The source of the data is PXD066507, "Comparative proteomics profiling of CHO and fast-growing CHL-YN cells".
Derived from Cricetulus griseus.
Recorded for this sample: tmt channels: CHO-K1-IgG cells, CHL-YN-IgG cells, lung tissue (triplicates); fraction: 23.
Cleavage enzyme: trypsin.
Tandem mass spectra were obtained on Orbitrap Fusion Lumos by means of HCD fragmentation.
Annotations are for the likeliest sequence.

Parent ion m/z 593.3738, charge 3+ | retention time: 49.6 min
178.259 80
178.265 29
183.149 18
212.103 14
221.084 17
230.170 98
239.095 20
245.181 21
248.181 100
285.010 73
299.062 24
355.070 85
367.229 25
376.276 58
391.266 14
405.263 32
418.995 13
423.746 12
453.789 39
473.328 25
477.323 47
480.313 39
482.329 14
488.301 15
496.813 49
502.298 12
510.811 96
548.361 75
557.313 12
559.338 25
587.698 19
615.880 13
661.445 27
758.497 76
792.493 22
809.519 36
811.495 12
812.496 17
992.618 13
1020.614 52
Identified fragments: 212.103 is int(NP) | 230.170 is cleaved tag | 376.276 is y1 | 405.263 is b5 2+ | 453.789 is b6 2+ | 477.323 is y2 | 482.329 is b2-NH3 | 502.298 is b7-NH3 2+ | 510.811 is b7 2+ | 548.361 is y3 | 559.338 is b8 2+ | 587.698 is parent-NH3 3+ | 615.880 is b9 2+ | 661.445 is y4 | 758.497 is y5 | 792.493 is b5-NH3 | 809.519 is b5 | 992.618 is a7 | 1020.614 is b7
Putative peptide: [+229.1629]-LRPVNPNPLATK[+229.1629] - very strong, 99%
PTMs: a TMT 6/10/11-plex tag on the N-terminus and a TMT 6/10/11-plex tag on K12; Chemical formula: C75[13C]8H142N20[15N]2O20; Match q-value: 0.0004; Residues whose order the peaks leave open: L1-N5